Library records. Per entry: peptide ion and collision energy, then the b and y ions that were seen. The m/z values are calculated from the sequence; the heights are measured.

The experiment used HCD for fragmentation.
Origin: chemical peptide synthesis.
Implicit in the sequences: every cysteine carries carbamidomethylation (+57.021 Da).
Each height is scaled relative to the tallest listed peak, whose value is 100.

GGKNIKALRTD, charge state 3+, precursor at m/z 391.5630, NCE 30
115.050 | 4 (b2)
134.045 | 2 (y1)
243.145 | 12 (b3)
288.161 | 2 (y5++)
335.206 | 5 (b7++)
352.208 | 6 (y6++)
357.188 | 28 (b4)
391.194 | 9 (y3)
408.751 | 2 (y7++)
465.772 | 11 (y8++)
470.272 | 22 (b5)
504.278 | 36 (y4)
529.819 | 7 (y9++)
558.330 | 6 (y10++)
575.315 | 100 (y5)
703.410 | 12 (y6)

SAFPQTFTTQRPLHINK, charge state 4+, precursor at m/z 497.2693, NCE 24
131.081 | 12 (y2++)
147.113 | 2 (y1)
159.076 | 10 (b2)
261.156 | 2 (y2)
306.145 | 7 (b3)
374.240 | 1 (y3)
452.258 | 2 (y11+++)
485.940 | 2 (y12+++)
503.301 | 2 (y8++)
528.627 | 1 (y13+++)
531.256 | 1 (b5)
553.825 | 7 (y9++)
560.978 | 100 (y14+++)
604.349 | 27 (y10++)
610.000 | 33 (y15+++)
632.304 | 3 (b6)
677.883 | 9 (y11++)
728.407 | 16 (y12++)
792.436 | 5 (y13++)
840.963 | 2 (y14++)

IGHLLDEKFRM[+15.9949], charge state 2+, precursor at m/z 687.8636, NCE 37
166.053 | 22 (y1)
308.172 | 100 (b3)
322.154 | 4 (y2)
421.256 | 19 (b4)
469.223 | 4 (y3)
534.340 | 6 (b5)
597.318 | 5 (y4)
602.811 | 8 (y9++)
605.341 | 3 (b10++)
631.322 | 3 (y10++)
649.367 | 3 (b6)
726.360 | 8 (y5)
841.387 | 14 (y6)
954.471 | 23 (y7)
1067.555 | 16 (y8)